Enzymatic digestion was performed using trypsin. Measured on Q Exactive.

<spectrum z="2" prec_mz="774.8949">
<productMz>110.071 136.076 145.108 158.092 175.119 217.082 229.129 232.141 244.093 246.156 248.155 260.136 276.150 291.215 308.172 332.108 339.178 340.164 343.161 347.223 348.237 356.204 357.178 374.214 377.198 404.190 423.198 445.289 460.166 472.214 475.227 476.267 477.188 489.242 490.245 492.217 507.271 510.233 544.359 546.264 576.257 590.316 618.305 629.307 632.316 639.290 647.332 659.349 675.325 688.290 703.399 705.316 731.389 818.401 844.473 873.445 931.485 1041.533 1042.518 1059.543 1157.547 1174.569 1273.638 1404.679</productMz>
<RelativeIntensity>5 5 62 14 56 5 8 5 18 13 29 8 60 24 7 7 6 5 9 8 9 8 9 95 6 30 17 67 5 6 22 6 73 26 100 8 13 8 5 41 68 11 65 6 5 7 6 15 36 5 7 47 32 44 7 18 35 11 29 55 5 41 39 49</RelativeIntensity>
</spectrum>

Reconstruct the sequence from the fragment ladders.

For the precursor at m/z 774.8949 in charge state 2+, the neutral mass is 1547.775 Da.

y ladder, starting at 19.018 for water plus a proton, read from the C-terminus:
y1 175.119: +156.101 = R
y2 246.156: +71.037 = A
y3 374.214: +128.058 = Q
y4 489.242: +115.028 = D
y6 705.316: +216.074 = maybe D + T, or E + S; order not shown
y7 818.401: +113.085 = L/I
y8 931.485: +113.084 = L/I
y9 1059.543: +128.058 = Q
y10 1174.569: +115.026 = D
y11 1273.638: +99.069 = V
The last y ion falls 275.14 short of MH+, which corresponds to M with the terminal +144.10

From a start of one proton (1.007), the b ions read from the N-terminal end:
b1 276.150: +275.143 = M with the terminal +144.10
b3 490.245: +214.095 = maybe D + V; order not shown
b4 618.305: +128.060 = Q
b5 731.389: +113.084 = L/I
b6 844.473: +113.084 = L/I

These steps get as far as (itraq4)-MVDQLL<gap 216.074>DQAR, leaving the gaps open. Each L may be isoleucine.

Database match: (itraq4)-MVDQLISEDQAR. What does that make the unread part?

SE accounts for the 216.074 gap (calc. 216.075).
Its calculated mass is 1547.774 Da, and the precursor gives 1547.775.

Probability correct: 0.99
Ions assigned: [(175.119, "y1+"), (246.156, "y2+"), (374.214, "y3+"), (489.242, "y4+"), (705.316, "y6+"), (818.401, "y7+"), (931.485, "y8+"), (1059.543, "y9+"), (1174.569, "y10+"), (1273.638, "y11+"), (276.150, "b1+"), (490.245, "b3+"), (618.305, "b4+"), (731.389, "b5+"), (844.473, "b6+"), (158.092, "y1-NH3+"), (229.129, "y2-NH3+"), (356.204, "y3-H2O+"), (472.214, "y4-NH3+"), (688.290, "y6-NH3+"), (1041.533, "y9-H2O+"), (248.155, "a1+"), (347.223, "a2+"), (217.082, "SE internal"), (244.093, "DQ internal"), (332.108, "SED internal"), (343.161, "VDQ internal"), (357.178, "DQL internal"), (460.166, "SEDQ internal"), (145.108, "intact tag")]